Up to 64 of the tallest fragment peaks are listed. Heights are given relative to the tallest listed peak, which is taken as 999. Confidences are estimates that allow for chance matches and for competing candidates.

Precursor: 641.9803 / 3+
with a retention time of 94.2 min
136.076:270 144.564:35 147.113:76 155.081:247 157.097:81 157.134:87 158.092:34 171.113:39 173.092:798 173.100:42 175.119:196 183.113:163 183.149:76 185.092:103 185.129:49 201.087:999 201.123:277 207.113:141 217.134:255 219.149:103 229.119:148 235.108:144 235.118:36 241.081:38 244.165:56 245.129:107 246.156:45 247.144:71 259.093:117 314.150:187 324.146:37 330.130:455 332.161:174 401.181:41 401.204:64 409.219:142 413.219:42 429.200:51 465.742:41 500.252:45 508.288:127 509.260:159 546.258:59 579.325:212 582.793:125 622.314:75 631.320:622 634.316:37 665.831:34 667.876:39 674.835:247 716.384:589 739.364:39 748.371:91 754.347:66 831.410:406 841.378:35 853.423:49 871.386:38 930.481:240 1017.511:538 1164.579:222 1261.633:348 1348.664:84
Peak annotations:
- 175.119: y1
- 246.156: y2
- 409.219: y3
- 508.288: y4
- 579.325: y5
- 716.384: y6
- 831.410: y7
- 930.481: y8
- 465.742: y8++
- 1017.511: y9
- 509.260: y9++
- 1164.579: y10
- 582.793: y10++
- 1261.633: y11
- 631.320: y11++
- 1348.664: y12
- 674.835: y12++
- 748.371: y13++
- 201.087: b2
- 330.130: b3
- 429.200: b4
- 158.092: y1-NH3
- 500.252: y9-H2O++
- 622.314: y11-H2O++
- 665.831: y12-H2O++
- 739.364: y13-H2O++
- 853.423: y15-H2O++
- 173.092: a2
- 401.204: a4
- 157.097: SP-CO internal
- 171.113: AV internal
- 185.092: SP internal
- 201.123: EV-CO internal
- 207.113: FS-CO internal
- 217.134: PF-CO internal
- 219.149: VF-CO internal
- 229.119: EV internal
- 235.108: FS internal
- 241.081: EE-H2O internal
- 245.129: PF internal
- 247.144: VF internal
- 259.093: EE internal
- 314.150: FSP-H2O internal
- 332.161: FSP internal
- 546.258: PFSVD internal
- 136.076: imm. Y
Best hit: AEEVFSPFSVDHAVYAR, very strong
Mass error: +1.5 ppm
Share of listed intensity explained: 89%
Backbone bonds with an ion: 15 of 16
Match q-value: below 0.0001
Protein's organism: Dicentrarchus labrax
Neutral mass: 1922.919 Da
Order not shown by the fragments: A1-E2

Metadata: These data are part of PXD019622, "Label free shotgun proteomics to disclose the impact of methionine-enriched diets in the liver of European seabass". The analysed material came from Dicentrarchus labrax. The peptides come from proteins digested with trypsin. Acquired on Q Exactive.